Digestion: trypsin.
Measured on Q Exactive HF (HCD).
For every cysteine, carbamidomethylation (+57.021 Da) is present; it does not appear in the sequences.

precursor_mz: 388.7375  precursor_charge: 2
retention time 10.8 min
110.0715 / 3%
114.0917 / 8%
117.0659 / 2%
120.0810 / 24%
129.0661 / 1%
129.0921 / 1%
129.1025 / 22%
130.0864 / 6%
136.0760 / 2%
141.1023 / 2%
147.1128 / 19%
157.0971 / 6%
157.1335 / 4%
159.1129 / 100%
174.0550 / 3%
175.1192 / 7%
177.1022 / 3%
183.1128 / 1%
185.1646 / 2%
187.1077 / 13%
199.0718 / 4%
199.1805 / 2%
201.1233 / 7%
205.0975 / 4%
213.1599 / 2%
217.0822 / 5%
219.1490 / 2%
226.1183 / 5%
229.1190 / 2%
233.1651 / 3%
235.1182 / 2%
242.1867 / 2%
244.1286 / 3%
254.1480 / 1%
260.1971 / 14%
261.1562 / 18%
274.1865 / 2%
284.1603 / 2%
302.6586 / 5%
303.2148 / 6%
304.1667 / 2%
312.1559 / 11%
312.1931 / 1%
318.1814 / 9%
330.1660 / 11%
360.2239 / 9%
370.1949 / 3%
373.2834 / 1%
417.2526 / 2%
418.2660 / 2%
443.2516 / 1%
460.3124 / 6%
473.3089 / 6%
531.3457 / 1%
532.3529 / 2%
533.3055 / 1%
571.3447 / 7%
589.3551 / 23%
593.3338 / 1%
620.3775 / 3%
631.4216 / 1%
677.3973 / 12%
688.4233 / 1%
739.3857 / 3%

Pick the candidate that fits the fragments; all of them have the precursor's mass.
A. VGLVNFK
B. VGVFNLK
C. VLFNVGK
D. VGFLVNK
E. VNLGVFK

The answer is VGFLVNK, option D.

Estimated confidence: 99%
Annotation:
ion	m/z
imm(F)	120.0810
a2	129.1025
y1-NH3	130.0864
y1	147.1128
b2	157.0971
y2-NH3	244.1286
y2	261.1562
b3	304.1667
int. GFL	318.1814
y3	360.2239
b4	417.2526
y4	473.3089
y5	620.3775
y6	677.3973